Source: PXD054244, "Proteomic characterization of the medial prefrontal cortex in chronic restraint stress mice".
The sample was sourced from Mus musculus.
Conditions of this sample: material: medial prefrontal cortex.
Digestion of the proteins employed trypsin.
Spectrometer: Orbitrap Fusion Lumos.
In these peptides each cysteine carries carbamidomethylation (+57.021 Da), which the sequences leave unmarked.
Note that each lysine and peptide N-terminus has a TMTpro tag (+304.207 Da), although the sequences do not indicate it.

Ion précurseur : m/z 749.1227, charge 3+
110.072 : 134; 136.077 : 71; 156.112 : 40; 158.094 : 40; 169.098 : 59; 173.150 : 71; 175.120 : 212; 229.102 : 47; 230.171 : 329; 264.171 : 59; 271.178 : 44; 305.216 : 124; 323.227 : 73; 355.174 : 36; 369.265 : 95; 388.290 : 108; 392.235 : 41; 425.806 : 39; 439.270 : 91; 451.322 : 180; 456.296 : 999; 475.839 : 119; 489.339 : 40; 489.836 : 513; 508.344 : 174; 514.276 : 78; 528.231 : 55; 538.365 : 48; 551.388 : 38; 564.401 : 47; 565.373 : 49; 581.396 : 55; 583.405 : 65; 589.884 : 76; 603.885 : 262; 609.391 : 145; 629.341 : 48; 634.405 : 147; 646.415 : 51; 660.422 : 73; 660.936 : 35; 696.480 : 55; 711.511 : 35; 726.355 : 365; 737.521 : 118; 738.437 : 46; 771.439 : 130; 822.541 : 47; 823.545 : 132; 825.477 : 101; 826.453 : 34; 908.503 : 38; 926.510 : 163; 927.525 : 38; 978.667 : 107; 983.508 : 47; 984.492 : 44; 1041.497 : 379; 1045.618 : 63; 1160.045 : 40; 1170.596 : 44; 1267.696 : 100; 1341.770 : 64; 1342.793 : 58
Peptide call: KLQPMITSETGK
Estimated confidence: confident, 99%
PTMs: only the fixed ones
Matched intensity: 32%
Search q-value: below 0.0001
Source protein: Serum response factor (Srf, Q9JM73)
Location: 197-208
Protein's organism: Mus musculus
Fragment annotation:
451.322 y1
508.344 y2
609.391 y3
738.437 y4
825.477 y5
926.510 y6
1267.696 y9
737.521 b1
369.265 b1++
425.806 b2++
978.667 b3
489.836 b3++
538.365 b4++
603.885 b5++
660.422 b6++
908.503 y6-H2O
305.216 tag ion